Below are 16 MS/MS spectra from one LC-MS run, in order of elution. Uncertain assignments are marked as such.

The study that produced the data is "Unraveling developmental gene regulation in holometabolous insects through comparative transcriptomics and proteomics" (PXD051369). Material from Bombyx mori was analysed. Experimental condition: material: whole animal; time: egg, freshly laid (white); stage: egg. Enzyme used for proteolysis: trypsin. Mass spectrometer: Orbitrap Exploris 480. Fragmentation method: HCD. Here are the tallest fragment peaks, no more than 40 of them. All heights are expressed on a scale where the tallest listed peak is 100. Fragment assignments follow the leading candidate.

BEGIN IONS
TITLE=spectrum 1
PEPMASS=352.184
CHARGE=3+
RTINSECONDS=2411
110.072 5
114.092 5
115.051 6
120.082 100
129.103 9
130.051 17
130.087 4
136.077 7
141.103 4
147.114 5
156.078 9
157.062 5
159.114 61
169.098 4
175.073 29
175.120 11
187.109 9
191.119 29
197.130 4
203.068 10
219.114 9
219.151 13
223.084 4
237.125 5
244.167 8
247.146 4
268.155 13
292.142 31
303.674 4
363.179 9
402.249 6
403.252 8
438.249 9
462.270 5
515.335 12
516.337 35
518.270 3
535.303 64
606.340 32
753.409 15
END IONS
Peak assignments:
147.114: y(1) +K
244.167: y(2) +P
438.249: y(3) +H(+57.02)
535.303: y(4) +P
268.155: y(4)^2
606.340: y(5) +A
303.674: y(5)^2
753.409: y(6) +F
203.068: b(2) +DS
129.103: y(1)-H2O
130.087: y(1)-NH3
175.073: a(2)
141.103: internal AP-CO
159.114: internal SV-CO
169.098: internal AP
187.109: internal SV
191.119: internal FA-CO
219.114: internal FA
219.151: internal VF-CO
247.146: internal VF
292.142: internal PH(+57.02)
363.179: internal APH(+57.02)
110.072: immonium H
120.082: immonium F
Interpretation: DSVFAPH(+57.02)PK
Chance of being right: 75%
Other possibilities: none in contention

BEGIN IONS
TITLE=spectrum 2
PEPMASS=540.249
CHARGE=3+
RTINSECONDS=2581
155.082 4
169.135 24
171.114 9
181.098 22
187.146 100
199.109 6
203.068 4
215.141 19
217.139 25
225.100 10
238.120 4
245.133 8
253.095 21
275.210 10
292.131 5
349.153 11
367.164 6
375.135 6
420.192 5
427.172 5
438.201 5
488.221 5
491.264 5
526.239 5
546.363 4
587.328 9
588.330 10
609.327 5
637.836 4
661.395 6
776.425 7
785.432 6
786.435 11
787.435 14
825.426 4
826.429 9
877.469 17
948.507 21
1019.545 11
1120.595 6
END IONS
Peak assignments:
491.264: y(4)
427.172: b(3) +SW(+15.99)H
526.239: b(4) +V
Interpretation: SW(+15.99)HVVMQDESTQR
Chance of being right: 25%
Other possibilities: SWH(+15.99)VVMQDESTQR (15%)

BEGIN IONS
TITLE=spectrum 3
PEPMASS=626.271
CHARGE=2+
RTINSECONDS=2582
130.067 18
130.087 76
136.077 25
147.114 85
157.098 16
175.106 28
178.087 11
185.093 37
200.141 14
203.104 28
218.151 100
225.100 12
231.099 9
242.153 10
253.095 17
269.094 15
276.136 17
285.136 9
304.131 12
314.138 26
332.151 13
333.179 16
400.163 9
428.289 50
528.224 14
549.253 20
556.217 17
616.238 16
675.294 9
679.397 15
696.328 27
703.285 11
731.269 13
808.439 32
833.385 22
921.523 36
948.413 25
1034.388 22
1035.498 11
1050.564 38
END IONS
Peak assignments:
147.114: y(1) +K
218.151: y(2) +A
333.179: y(3) +D
549.253: y(5) +TD
696.328: y(6) +F
833.385: y(7) +H
948.413: y(8) +D
304.131: b(2) +TW(+15.99)
556.217: b(4) +DH
703.285: b(5) +F
1034.388: b(8) +TDD
130.087: y(1)-NH3
200.141: y(2)-H2O
276.136: a(2)
528.224: a(4)
675.294: a(5)
225.100: internal DH-CO
253.095: internal DH
285.136: internal HF
400.163: internal DHF
Interpretation: TW(+15.99)DHFTDDAK
Chance of being right: 75%
Other possibilities: none in contention

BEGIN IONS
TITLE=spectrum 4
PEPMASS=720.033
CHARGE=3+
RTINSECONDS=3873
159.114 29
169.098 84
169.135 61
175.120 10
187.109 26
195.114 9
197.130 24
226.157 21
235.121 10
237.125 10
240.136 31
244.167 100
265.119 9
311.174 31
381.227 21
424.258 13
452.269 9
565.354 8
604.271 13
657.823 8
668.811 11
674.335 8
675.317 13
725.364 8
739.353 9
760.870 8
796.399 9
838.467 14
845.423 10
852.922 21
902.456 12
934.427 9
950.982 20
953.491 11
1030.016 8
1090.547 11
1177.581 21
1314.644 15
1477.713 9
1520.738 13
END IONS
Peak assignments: none
Interpretation: unassigned

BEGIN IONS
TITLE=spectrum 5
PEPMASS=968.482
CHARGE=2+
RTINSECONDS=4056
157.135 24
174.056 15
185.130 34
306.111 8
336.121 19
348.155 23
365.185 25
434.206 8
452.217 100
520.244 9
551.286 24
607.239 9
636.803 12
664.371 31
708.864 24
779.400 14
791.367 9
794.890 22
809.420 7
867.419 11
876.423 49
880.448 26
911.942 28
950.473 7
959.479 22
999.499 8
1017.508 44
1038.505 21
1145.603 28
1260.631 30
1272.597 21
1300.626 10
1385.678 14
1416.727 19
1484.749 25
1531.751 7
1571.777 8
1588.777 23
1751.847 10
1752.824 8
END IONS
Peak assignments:
365.185: y(2) +W(+31.99)K
452.217: y(3) +S
551.286: y(4) +V
664.371: y(5) +L
779.400: y(6) +D
880.448: y(7) +T
1017.508: y(8) +H
1145.603: y(9) +K
1260.631: y(10) +D
1416.727: y(12) +GV
708.864: y(12)^2
1531.751: y(13) +D
1588.777: y(14) +G
794.890: y(14)^2
1751.847: y(15) +Y
876.423: y(15)^2
911.942: y(16)^2 +A
185.130: b(2) +IA
520.244: b(5) +YGD
791.367: b(8) +GVD
1272.597: b(12)
636.803: b(12)^2
1385.678: b(13) +L
1484.749: b(14) +V
1571.777: b(15) +S
348.155: y(2)-NH3
434.206: y(3)-H2O
999.499: y(8)-H2O
867.419: y(15)-H2O^2
1038.505: b(10)-H2O
157.135: a(2)
959.479: parent-H2O^2
306.111: internal SW(+31.99)
336.121: internal YGD
Interpretation: IAYGDGVDKHTDLVSW(+31.99)K
Chance of being right: 90%
Other possibilities: none in contention
Molecular formula: C86H130N22O29 | Monoisotopic mass: 1934.9374 Da | Intensity explained: 93% | Bonds covered: 14 of 16

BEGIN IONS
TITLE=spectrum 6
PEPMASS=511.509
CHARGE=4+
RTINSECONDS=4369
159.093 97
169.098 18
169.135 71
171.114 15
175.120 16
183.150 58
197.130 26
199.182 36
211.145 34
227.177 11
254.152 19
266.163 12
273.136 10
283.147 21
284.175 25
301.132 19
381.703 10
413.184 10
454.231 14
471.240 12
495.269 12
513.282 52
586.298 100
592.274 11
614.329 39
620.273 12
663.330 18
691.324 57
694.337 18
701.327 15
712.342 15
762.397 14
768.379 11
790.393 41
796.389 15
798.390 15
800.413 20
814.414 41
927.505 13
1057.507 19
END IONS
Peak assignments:
284.175: y(2) +HK
513.282: y(5) +GTA
614.329: y(6) +T
800.413: y(7) +W
1057.507: y(10) +GAE
171.114: b(2) +VA
691.324: b(6)
790.393: b(7) +V
266.163: y(2)-H2O
495.269: y(5)-H2O
663.330: a(6)
762.397: a(7)
254.152: internal GVP
454.231: internal PVGAE
159.093: immonium W
Interpretation: VAYH(+15.99)FGVPVGAEWTGTAHK
Chance of being right: 30%
Other possibilities: none in contention

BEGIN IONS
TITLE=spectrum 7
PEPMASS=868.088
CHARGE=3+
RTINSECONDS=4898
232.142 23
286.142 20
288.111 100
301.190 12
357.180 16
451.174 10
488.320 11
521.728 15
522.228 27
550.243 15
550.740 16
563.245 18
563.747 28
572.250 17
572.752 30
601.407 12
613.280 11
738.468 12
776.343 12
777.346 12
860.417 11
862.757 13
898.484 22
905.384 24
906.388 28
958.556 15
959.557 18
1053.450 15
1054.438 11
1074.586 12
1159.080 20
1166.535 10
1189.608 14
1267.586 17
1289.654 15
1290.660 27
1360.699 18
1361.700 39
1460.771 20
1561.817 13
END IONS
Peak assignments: none
Interpretation: none found

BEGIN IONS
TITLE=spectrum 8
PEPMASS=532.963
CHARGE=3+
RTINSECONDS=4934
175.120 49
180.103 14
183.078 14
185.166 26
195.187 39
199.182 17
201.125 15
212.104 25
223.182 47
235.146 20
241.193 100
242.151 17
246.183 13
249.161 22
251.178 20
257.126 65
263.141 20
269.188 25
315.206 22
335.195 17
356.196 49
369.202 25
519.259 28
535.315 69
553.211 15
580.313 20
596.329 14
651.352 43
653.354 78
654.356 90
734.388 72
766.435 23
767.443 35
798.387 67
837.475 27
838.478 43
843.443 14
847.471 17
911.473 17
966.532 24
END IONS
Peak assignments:
175.120: y(1) +R
369.202: y(3) +GH
596.329: y(5) +NL
653.354: y(6) +G
766.435: y(7) +I
837.475: y(8) +A
257.126: b(2) +(+57.02)-AQ
356.196: b(3) +V
519.259: b(4) +Y
242.151: internal AIG
Interpretation: (+57.02)-AQVYIQAIGNLGHR
Chance of being right: 75%
Other possibilities: none in contention

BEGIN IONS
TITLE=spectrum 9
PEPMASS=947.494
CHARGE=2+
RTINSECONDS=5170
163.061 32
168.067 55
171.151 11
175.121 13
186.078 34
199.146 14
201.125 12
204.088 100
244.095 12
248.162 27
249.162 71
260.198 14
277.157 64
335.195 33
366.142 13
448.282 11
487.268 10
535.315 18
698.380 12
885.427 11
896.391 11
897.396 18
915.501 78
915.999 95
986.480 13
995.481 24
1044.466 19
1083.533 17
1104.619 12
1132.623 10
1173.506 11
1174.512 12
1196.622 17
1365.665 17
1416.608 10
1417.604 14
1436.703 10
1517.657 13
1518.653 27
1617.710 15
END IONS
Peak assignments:
248.162: y(2) +TK
335.195: y(3) +S
448.282: y(4) +L
535.315: y(5) +S
698.380: y(6) +Y
1083.533: b(10)
1196.622: b(11) +L
Interpretation: (+27.99)-AEAMRPAQSILYSLSTK
Chance of being right: 25%
Other possibilities: AEAMRPAQS(+27.99)ILYSLSTK (5%)

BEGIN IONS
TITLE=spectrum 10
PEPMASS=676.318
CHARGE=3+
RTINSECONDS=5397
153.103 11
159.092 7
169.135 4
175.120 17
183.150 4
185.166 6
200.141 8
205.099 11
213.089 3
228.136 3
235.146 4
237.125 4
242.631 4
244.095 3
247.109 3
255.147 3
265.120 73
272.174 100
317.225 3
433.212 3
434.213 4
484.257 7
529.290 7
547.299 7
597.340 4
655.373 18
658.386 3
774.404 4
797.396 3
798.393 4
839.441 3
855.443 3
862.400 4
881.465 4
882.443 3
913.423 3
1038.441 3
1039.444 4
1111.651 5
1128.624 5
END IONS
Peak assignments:
175.120: y(1) +R
272.174: y(2) +P
484.257: y(4) +PD
242.631: y(4)^2
597.340: y(5) +L
265.120: b(2) +LE(+21.98)
255.147: y(2)-NH3
247.109: b(2)-H2O
237.125: a(2)
213.089: internal PD
244.095: internal NE
Interpretation: LENPQHGNFNEQLPDPR with a sodium ion in place of a proton (+21.982 Da) (unlocalised)
Chance of being right: 40%
Other possibilities: none in contention

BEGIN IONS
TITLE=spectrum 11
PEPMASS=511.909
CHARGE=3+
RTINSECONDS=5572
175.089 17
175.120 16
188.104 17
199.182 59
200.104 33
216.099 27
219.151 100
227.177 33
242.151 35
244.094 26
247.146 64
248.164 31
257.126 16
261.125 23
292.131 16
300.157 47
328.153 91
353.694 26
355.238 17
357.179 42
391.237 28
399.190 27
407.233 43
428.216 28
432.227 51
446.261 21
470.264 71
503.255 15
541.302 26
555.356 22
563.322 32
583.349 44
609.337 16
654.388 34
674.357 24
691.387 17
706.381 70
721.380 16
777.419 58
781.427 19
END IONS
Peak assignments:
248.164: y(2) +TK
563.322: y(4) +LW(+15.99)
691.387: y(5) +Q
216.099: b(2) +NT
432.227: y(3)-H2O
674.357: y(5)-NH3
188.104: a(2)
Interpretation: NTMDFAYQLW(+15.99)TK
Chance of being right: 35%
Other possibilities: none in contention

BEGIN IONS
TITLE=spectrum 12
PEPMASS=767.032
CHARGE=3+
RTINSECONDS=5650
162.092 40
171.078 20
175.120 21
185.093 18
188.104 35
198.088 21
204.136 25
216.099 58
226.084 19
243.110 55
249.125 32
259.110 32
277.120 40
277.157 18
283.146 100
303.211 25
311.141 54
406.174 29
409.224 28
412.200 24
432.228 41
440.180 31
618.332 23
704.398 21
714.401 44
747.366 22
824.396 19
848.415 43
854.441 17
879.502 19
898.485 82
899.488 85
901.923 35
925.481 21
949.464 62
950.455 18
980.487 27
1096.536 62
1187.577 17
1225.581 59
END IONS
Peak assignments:
204.136: y(2) +GK
714.401: y(6)
898.485: y(8) +PS
277.120: b(2) +(+42.01)-FS
259.110: b(2)-H2O
162.092: a(1)
249.125: a(2)
198.088: internal TGG-H2O
216.099: internal TGG
243.110: internal GGQ
412.200: internal PWQ
899.488: y(8) M+1
Interpretation: (+42.01)-FSSQSQSTGGQTYPSPWQVGK
Chance of being right: 40%
Other possibilities: none in contention

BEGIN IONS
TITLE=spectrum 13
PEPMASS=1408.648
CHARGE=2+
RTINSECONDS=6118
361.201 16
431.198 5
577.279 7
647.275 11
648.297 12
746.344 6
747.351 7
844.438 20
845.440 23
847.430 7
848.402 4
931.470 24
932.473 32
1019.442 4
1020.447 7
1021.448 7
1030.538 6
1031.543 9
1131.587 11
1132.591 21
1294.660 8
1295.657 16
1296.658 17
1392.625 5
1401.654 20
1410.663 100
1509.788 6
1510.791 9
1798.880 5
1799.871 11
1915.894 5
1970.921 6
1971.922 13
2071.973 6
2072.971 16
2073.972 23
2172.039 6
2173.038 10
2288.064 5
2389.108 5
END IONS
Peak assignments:
361.201: y(2) +WR
577.279: y(4) +SE
844.438: y(7) +PVA
931.470: y(8) +S
1030.538: y(9) +V
1131.587: y(10) +T
1294.660: y(11) +Y
431.198: b(3) +K(+42.01)ME
647.275: b(5) +TD
746.344: b(6) +V
1019.442: b(9) +TGD
Interpretation: K(+42.01)METDVTGDC(+57.02)ETLYTVSPVASEWR
Chance of being right: 25%
Other possibilities: (+42.01)-KMETDVTGDC(+57.02)ETLYTVSPVASEWR (10%)

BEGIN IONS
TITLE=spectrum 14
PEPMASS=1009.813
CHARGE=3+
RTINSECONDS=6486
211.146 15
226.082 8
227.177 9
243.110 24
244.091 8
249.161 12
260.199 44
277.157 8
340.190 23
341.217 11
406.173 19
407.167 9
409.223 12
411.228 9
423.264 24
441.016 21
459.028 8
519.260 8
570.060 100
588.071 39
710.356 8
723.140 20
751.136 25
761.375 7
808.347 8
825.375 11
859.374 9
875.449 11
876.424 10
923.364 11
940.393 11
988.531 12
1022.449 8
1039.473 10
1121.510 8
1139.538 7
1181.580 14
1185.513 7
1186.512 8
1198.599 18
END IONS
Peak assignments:
808.347: y(6)
923.364: y(7) +D
1022.449: y(8) +V
1185.513: y(9) +Y
227.177: b(2) +LL
341.217: b(3) +N
1198.599: b(10)
859.374: y(7)-CH4SO
1121.510: y(9)-CH4SO
1181.580: b(10)-NH3
1186.512: y(9) M+1
Interpretation: LLNIKNDEEEPLEASFYVDFM(+15.99)N(-17.03)NQR
Chance of being right: 10%
Other possibilities: LLNIKNDEEEPLEASFYVDFM(+15.99)NN(-17.03)QR (10%); LLNIKNDEEEPLEASFYVDFM(+15.99)NNQ(-17.03)R (5%); LLNIKN(-17.03)DEEEPLEASFYVDFM(+15.99)NNQR (5%)

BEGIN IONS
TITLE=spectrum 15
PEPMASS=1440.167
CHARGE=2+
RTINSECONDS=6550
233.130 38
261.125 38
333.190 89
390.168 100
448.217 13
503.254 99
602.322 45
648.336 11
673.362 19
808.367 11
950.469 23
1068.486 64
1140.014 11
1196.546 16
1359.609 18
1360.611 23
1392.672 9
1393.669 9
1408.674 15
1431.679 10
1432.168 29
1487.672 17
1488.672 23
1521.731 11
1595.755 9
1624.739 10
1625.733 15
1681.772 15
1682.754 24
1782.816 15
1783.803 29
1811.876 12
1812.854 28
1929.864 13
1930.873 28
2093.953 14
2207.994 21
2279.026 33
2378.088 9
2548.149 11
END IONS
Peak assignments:
333.190: y(3) +GTR
448.217: y(4) +D
648.336: y(6) +SI
808.367: y(7) +C(+57.02)
1068.486: y(9) +PY
1196.546: y(10) +Q
1359.609: y(11) +Y
1487.672: y(12) +Q
1624.739: y(13) +H
1929.864: y(16) +FTG
261.125: b(2) +(+26.02)-AY
390.168: b(3) +E
503.254: b(4) +L
602.322: b(5) +V
673.362: b(6) +A
950.469: b(8) +NY
1392.672: b(12)
233.130: a(2)
1360.611: y(11) M+1
1393.669: b(12) M+1
1488.672: y(12) M+1
1625.733: y(13) M+1
1930.873: y(16) M+1
Interpretation: (+26.02)-AYELVANYFTGHQYQPYC(+57.02)SIDGTR
Chance of being right: 90%
Other possibilities: none in contention
Monoisotopic mass: 2878.3021 Da | Intensity explained: 71% | Bonds covered: 15 of 23

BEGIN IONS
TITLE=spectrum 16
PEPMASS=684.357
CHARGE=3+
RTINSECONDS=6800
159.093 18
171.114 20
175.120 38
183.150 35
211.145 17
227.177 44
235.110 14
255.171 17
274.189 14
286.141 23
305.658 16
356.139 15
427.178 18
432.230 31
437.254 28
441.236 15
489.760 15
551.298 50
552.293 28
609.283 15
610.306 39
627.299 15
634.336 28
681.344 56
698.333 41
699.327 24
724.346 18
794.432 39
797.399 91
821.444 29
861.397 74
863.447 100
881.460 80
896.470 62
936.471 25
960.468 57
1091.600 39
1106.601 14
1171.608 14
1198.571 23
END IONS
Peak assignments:
175.120: y(1) +R
274.189: y(2) +V
437.254: y(3) +Y
551.298: y(4) +N
698.333: y(5) +M(+15.99)
861.397: y(6) +Y
960.468: y(7) +V
255.171: b(2) +(+42.01)-IV
610.306: b(5) +SMH
305.658: b(5)^2
681.344: b(6) +A
794.432: b(7) +L
881.460: b(8) +S
441.236: b(8)^2
489.760: b(9)^2 +P
1091.600: b(10) +I
634.336: y(5)-CH4SO
797.399: y(6)-CH4SO
896.470: y(7)-CH4SO
1106.601: y(9)-CH4SO
863.447: b(8)-H2O
432.230: b(8)-H2O^2
227.177: a(2)
183.150: internal PI-CO
211.145: internal PI
356.139: internal SMH
427.178: internal SMHA
Interpretation: (+42.01)-IVSMHALSPIVYM(+15.99)NYVR
Chance of being right: 80%
Other possibilities: none in contention